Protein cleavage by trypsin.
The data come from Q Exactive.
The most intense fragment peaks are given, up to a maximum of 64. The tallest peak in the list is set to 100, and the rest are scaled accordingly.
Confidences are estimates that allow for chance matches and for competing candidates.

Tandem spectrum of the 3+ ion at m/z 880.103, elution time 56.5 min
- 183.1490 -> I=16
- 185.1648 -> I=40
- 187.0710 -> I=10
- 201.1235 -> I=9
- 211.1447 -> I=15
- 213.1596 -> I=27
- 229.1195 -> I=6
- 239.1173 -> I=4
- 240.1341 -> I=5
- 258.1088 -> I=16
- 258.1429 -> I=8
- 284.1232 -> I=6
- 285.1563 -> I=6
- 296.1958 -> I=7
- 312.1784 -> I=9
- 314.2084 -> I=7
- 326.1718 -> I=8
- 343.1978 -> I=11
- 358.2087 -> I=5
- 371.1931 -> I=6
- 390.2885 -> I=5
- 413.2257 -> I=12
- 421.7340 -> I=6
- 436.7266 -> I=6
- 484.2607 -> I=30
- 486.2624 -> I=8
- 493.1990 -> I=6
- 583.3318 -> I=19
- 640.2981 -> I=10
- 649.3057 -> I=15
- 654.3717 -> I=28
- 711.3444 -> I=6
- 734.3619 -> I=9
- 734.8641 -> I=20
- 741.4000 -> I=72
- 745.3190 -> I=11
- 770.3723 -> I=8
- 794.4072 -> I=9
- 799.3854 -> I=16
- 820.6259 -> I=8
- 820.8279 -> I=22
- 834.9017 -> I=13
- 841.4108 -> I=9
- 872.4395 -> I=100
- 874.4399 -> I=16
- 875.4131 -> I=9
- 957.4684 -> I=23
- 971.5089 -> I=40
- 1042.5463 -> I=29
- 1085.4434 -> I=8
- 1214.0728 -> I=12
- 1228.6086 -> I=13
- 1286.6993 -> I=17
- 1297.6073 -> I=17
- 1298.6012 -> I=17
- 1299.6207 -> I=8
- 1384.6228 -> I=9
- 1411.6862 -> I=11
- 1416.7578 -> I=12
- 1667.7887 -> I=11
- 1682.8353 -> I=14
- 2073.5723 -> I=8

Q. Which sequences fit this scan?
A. VITVEDHYPEGGLGEAVMSAVATHR (prob. 99%)

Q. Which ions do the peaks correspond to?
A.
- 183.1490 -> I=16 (unassigned)
- 185.1648 -> I=40 (a(2))
- 187.0710 -> I=10 (internal EG)
- 201.1235 -> I=9 (internal TV)
- 211.1447 -> I=15 (unassigned)
- 213.1596 -> I=27 (b(2))
- 229.1195 -> I=6 (internal VE)
- 239.1173 -> I=4 (unassigned)
- 240.1341 -> I=5 (internal SAV-H2O)
- 258.1088 -> I=16 (internal GEA)
- 258.1429 -> I=8 (internal SAV)
- 284.1232 -> I=6 (internal PEG)
- 285.1563 -> I=6 (internal GGLG)
- 296.1958 -> I=7 (b(3)-H2O)
- 312.1784 -> I=9 (y(2))
- 314.2084 -> I=7 (b(3))
- 326.1718 -> I=8 (unassigned)
- 343.1978 -> I=11 (internal AVAT)
- 358.2087 -> I=5 (unassigned)
- 371.1931 -> I=6 (internal LGEA)
- 390.2885 -> I=5 (unassigned)
- 413.2257 -> I=12 (y(3))
- 421.7340 -> I=6 (unassigned)
- 436.7266 -> I=6 (y(8)^2+)
- 484.2607 -> I=30 (y(4))
- 486.2624 -> I=8 (y(9)^2+)
- 493.1990 -> I=6 (unassigned)
- 583.3318 -> I=19 (y(5))
- 640.2981 -> I=10 (b(12)-H2O^2+)
- 649.3057 -> I=15 (b(12)^2+)
- 654.3717 -> I=28 (y(6))
- 711.3444 -> I=6 (unassigned)
- 734.3619 -> I=9 (b(14)^2+)
- 734.8641 -> I=20 (unassigned)
- 741.4000 -> I=72 (y(7))
- 745.3190 -> I=11 (unassigned)
- 770.3723 -> I=8 (unassigned)
- 794.4072 -> I=9 (b(7))
- 799.3854 -> I=16 (unassigned)
- 820.6259 -> I=8 (unassigned)
- 820.8279 -> I=22 (unassigned)
- 834.9017 -> I=13 (unassigned)
- 841.4108 -> I=9 (y(17)^2+)
- 872.4395 -> I=100 (y(8))
- 874.4399 -> I=16 (unassigned)
- 875.4131 -> I=9 (unassigned)
- 957.4684 -> I=23 (b(8))
- 971.5089 -> I=40 (y(9))
- 1042.5463 -> I=29 (y(10))
- 1085.4434 -> I=8 (unassigned)
- 1214.0728 -> I=12 (unassigned)
- 1228.6086 -> I=13 (y(12))
- 1286.6993 -> I=17 (unassigned)
- 1297.6073 -> I=17 (b(12))
- 1298.6012 -> I=17 (b(12) isotope)
- 1299.6207 -> I=8 (unassigned)
- 1384.6228 -> I=9 (unassigned)
- 1411.6862 -> I=11 (unassigned)
- 1416.7578 -> I=12 (unassigned)
- 1667.7887 -> I=11 (b(16))
- 1682.8353 -> I=14 (unassigned)
- 2073.5723 -> I=8 (unassigned)

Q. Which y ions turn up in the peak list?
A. y2, y3, y4, y5, y6, y7, y8, y9, y10, y12 and y17.

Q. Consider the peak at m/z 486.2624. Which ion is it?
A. At m/z 486.2624 the ion is y(9)^2+, which denotes the last 9 residues (VMSAVATHR), charge 2+.